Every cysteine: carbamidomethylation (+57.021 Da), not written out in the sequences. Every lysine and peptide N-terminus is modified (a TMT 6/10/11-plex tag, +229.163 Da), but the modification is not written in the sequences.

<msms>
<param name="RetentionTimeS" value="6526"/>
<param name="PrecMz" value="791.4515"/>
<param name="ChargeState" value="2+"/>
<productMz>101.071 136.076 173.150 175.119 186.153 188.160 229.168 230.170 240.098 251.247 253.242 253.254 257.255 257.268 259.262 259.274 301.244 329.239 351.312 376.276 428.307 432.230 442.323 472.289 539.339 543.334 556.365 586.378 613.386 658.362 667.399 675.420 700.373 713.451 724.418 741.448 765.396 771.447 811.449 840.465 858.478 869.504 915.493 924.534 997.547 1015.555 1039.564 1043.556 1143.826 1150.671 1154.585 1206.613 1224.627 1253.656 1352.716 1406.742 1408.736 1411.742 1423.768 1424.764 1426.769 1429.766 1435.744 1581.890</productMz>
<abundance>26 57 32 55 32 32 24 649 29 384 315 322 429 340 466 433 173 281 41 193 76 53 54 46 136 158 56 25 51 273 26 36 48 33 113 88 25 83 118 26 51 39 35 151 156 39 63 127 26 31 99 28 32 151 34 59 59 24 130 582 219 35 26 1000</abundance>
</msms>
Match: VVDDLSGQYK
Probability correct: 99%
Formula: C65[13C]8H118N14[15N]2O22
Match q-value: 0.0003
Taxon: Mytilus galloprovincialis
Order not fixed by the main ion series: none
Ion assignments: 101.071 is immonium Q; 136.076 is immonium Y; 230.170 is cleaved tag; 301.244 is a1; 329.239 is b1; 376.276 is y1; 428.307 is b2; 539.339 is y2; 543.334 is b3; 658.362 is b4; 667.399 is y3; 724.418 is y4; 771.447 is b5; 811.449 is y5; 840.465 is b6-H2O; 858.478 is b6; 915.493 is b7; 924.534 is y6; 1039.564 is y7; 1043.556 is b8; 1154.585 is y8; 1206.613 is b9; 1253.656 is y9; 1581.890 is precursor

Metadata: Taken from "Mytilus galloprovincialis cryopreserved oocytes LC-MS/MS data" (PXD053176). The biological material was derived from Mytilus galloprovincialis. Protease used: trypsin. Data acquired on LTQ Orbitrap Elite.